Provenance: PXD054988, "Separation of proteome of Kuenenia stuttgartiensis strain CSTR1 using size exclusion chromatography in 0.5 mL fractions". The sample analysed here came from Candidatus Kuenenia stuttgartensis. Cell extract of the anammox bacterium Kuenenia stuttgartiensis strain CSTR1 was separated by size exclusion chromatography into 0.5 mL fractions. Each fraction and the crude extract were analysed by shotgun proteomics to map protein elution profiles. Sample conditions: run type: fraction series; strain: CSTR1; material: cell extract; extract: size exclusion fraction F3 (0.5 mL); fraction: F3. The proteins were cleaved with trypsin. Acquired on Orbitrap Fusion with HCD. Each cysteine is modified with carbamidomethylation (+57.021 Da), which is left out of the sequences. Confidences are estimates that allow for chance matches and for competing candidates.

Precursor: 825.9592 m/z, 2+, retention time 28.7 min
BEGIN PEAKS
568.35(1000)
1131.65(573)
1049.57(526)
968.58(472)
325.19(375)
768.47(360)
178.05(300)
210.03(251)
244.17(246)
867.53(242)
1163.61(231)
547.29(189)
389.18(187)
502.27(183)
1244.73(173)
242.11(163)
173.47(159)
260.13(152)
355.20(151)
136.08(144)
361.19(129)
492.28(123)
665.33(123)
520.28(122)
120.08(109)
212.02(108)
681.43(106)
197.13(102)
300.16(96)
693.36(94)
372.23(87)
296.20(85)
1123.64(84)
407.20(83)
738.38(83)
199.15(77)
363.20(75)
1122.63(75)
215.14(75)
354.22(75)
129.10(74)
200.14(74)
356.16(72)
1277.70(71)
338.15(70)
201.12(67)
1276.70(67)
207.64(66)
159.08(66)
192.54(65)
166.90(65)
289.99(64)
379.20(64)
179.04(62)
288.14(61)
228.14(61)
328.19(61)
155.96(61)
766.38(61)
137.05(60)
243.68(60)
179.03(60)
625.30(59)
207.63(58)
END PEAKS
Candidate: TGTFLYTVSIPVQPK, probability 0.99
Mods: none
Precursor error: +0.6 ppm
Bonds covered: 11 of 14
Protein: Threonine dehydrogenase-related Zn-dependent dehydrogenase (KsCSTR_04010, Q1PXS8)
Location: 294-308
Measured neutral mass: 1649.904 Da
Annotated peaks:
BEGIN PEAKS
568.35(1000) "y5"
1131.65(573) "y10"
1049.57(526) "unknown"
968.58(472) "y9"
325.19(375) "int PVQ"
768.47(360) "y7"
178.05(300) "unknown"
210.03(251) "unknown"
244.17(246) "y2"
867.53(242) "y8"
1163.61(231) "unknown"
547.29(189) "unknown"
389.18(187) "b4-H2O"
502.27(183) "b5-H2O"
1244.73(173) "y11"
242.11(163) "b3-H2O"
173.47(159) "unknown"
260.13(152) "b3"
355.20(151) "y3-NH3"
136.08(144) "imm. Y"
361.19(129) "unknown"
492.28(123) "a5"
665.33(123) "b6-H2O"
520.28(122) "b5"
120.08(109) "imm. F"
212.02(108) "unknown"
681.43(106) "y6"
197.13(102) "int PV"
300.16(96) "unknown"
693.36(94) "unknown"
372.23(87) "y3"
296.20(85) "unknown"
1123.64(84) "unknown"
407.20(83) "b4"
738.38(83) "unknown"
199.15(77) "unknown"
363.20(75) "unknown"
1122.63(75) "unknown"
215.14(75) "unknown"
354.22(75) "y3-H2O"
129.10(74) "y1-H2O"
200.14(74) "int VQ-CO"
356.16(72) "unknown"
1277.70(71) "unknown"
338.15(70) "unknown"
201.12(67) "int TV"
1276.70(67) "unknown"
207.64(66) "unknown"
159.08(66) "b2"
192.54(65) "unknown"
166.90(65) "unknown"
289.99(64) "unknown"
379.20(64) "a4"
179.04(62) "unknown"
288.14(61) "unknown"
228.14(61) "int VQ"
328.19(61) "unknown"
155.96(61) "unknown"
766.38(61) "b7-H2O"
137.05(60) "unknown"
243.68(60) "unknown"
179.03(60) "unknown"
625.30(59) "unknown"
207.63(58) "unknown"
END PEAKS